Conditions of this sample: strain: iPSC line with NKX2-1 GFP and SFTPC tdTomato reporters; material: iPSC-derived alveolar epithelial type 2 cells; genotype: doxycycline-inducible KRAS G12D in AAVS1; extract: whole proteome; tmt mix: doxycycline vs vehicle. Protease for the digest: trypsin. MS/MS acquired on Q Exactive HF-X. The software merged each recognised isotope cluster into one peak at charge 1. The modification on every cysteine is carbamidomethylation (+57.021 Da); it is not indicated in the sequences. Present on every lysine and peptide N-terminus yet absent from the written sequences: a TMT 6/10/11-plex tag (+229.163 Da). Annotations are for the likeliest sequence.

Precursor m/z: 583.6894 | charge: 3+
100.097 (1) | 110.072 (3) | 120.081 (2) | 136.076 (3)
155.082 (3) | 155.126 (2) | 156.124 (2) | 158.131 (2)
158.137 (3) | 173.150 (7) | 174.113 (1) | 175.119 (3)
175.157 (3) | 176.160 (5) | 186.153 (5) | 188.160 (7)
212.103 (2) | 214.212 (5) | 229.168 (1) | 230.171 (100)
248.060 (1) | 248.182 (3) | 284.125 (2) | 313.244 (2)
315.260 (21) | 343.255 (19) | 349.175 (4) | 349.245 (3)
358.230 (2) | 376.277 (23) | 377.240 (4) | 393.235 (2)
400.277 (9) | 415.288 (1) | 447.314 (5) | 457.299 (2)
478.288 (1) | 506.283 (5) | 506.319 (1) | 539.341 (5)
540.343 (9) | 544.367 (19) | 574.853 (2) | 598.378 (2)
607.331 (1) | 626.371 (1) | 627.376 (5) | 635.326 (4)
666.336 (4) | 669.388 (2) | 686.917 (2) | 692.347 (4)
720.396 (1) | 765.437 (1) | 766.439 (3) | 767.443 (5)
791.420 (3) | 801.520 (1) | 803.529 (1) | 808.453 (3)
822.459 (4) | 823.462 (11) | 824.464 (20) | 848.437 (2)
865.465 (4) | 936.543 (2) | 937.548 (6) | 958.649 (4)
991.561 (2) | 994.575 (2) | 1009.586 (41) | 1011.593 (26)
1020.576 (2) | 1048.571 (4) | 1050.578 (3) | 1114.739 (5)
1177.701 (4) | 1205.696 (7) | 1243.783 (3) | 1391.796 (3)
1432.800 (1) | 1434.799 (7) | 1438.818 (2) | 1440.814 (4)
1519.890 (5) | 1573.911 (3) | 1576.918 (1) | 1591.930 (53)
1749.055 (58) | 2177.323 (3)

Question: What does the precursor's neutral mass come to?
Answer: 1748.046 Da, where the mass equals 3 times (m/z − 1.00728).

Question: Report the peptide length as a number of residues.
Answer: Length: 10 residues.

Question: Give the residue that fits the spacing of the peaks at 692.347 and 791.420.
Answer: The observed gap, 99.073, agrees with the residue mass of valine (V), 99.068.

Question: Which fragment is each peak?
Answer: 376.277 [y1+]; 447.314 [y2+]; 544.367 [y3+]; 958.649 [y5+]; 1114.739 [y7+]; 1243.783 [y8+]; 686.917 [y9++]; 377.240 [b1+]; 506.283 [b2+]; 635.326 [b3+]; 692.347 [b4+]; 791.420 [b5+]; 848.437 [b6+]; 1205.696 [b7+]; 349.245 [a1+]; 478.288 [a2+]; 607.331 [a3+]; 1177.701 [a7+]; 1749.055 [parent+]; 120.081 [immonium F]; 230.171 [tag ion]

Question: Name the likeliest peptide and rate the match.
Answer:
  FEEGVGKPAK: 99%